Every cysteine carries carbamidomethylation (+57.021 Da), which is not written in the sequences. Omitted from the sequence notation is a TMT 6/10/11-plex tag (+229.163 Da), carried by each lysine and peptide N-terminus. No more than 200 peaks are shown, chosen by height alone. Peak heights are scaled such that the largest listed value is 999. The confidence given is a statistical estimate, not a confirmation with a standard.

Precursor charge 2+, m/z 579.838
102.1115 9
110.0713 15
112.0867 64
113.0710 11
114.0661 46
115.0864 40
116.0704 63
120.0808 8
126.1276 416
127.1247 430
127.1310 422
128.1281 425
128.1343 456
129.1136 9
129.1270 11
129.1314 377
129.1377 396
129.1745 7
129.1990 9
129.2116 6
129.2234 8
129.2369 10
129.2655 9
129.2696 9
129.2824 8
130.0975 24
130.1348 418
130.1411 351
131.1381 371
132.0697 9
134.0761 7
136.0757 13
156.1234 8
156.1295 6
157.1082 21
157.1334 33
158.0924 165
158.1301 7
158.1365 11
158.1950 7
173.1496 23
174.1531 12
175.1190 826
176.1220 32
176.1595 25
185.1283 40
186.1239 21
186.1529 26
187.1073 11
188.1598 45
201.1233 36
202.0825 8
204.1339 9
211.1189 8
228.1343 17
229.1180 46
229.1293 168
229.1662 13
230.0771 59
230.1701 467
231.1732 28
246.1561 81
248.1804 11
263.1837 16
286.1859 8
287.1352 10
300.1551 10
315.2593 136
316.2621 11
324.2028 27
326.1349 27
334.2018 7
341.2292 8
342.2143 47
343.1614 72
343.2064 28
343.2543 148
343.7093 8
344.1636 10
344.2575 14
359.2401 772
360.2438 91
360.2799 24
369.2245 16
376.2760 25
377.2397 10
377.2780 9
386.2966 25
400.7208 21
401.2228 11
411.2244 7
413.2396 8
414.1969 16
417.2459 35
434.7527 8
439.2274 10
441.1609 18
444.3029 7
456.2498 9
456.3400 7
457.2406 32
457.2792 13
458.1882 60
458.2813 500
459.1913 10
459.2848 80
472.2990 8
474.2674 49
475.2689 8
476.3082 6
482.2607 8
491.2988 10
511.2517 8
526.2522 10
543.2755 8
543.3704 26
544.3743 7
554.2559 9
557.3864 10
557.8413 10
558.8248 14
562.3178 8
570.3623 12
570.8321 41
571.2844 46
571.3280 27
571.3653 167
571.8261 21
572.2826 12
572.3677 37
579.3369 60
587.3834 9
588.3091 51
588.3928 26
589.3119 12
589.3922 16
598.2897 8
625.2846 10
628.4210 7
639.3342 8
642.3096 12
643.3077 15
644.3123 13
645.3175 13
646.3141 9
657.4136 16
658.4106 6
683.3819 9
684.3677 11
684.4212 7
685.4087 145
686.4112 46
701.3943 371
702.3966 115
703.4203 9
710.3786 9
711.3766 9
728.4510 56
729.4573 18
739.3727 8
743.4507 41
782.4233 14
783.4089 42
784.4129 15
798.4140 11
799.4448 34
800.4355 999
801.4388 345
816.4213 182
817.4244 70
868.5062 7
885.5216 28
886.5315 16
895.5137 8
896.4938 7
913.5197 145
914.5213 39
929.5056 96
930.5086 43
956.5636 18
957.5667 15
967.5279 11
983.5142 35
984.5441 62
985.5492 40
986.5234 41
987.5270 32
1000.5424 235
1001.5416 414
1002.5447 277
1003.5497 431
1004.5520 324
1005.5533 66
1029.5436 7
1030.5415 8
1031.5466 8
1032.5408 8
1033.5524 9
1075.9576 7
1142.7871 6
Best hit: LDLNDLAR
Match confidence: 0.99
Modifications: only the fixed ones | Formula: C47[13C]4H88N13[15N]O16 | Share of listed intensity explained: 75% | Bonds covered: 7 of 7 | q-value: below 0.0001 | Protein: Secretagogin (Scgn, Q6R556) | Protein positions: 169-176 | Organism: Rattus norvegicus | Measured neutral mass: 1157.661 Da | Order taken from the database: none
Peak annotations: 112.0867 is Imm-R-NH3; 126.1276 is tag reporter; 127.1247 is tag reporter; 127.1310 is tag reporter; 128.1281 is tag reporter; 128.1343 is tag reporter; 129.1136 is Imm-R; 129.1270 is tag reporter; 129.1314 is tag reporter; 129.1377 is tag reporter; 130.1348 is tag reporter; 130.1411 is tag reporter; 131.1381 is tag reporter; 157.1082 is y1-H2O; 157.1334 is LA-CO internal; 158.0924 is y1-NH3; 158.1365 is LA-CO internal M+1; 175.1190 is y1; 176.1220 is y1 M+1; 185.1283 is LA internal; 201.1233 is DL-CO internal; 202.0825 is ND-CO internal; 228.1343 is LN internal; 229.1180 is DL internal; 229.1293 is y2-NH3; 230.0771 is ND internal; 230.1701 is cleaved tag; 231.1732 is cleaved tag M+1; 246.1561 is y2; 300.1551 is DLA internal; 315.2593 is a1; 316.2621 is a1 M+1; 341.2292 is y3-H2O; 342.2143 is y3-NH3; 343.1614 is DLN internal; 343.2543 is b1; 344.2575 is b1 M+1; 359.2401 is y3; 360.2438 is y3 M+1; 414.1969 is NDLA internal; 457.2406 is y4-NH3; 458.1882 is DLND internal; 458.2813 is b2; 459.1913 is DLND internal M+1; 459.2848 is b2 M+1; 474.2674 is y4; 475.2689 is y4 M+1; 543.3704 is a3; 544.3743 is a3 M+1; 570.8321 is precursor-H2O^2; 571.2844 is y5-NH3; 571.3653 is b3; 572.3677 is b3 M+1; 588.3091 is y5; 589.3119 is y5 M+1; 657.4136 is a4; 683.3819 is y6-H2O; 684.3677 is y6-NH3; 685.4087 is b4; 686.4112 is b4 M+1; 701.3943 is y6; 702.3966 is y6 M+1; 782.4233 is b5-H2O; 783.4089 is b5-NH3; 784.4129 is b5-NH3 M+1; 798.4140 is y7-H2O; 800.4355 is b5; 801.4388 is b5 M+1; 816.4213 is y7; 817.4244 is y7 M+1; 885.5216 is a6; 886.5315 is a6 M+1; 895.5137 is b6-H2O; 896.4938 is b6-NH3; 913.5197 is b6; 914.5213 is b6 M+1; 967.5279 is b7-NH3

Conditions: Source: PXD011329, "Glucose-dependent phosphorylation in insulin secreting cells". Sample species: Rattus norvegicus. Sample details: strain: INS-1E; material: cell lysate; medium: Krebs-Ringer bicarbonate HEPES buffer; multiplexed conditions: high glucose 16.7 mM and low glucose 2.5 mM at 5, 30 and 60 min. The peptides come from proteins digested with trypsin. For these measurements the instrument was LTQ Orbitrap Elite.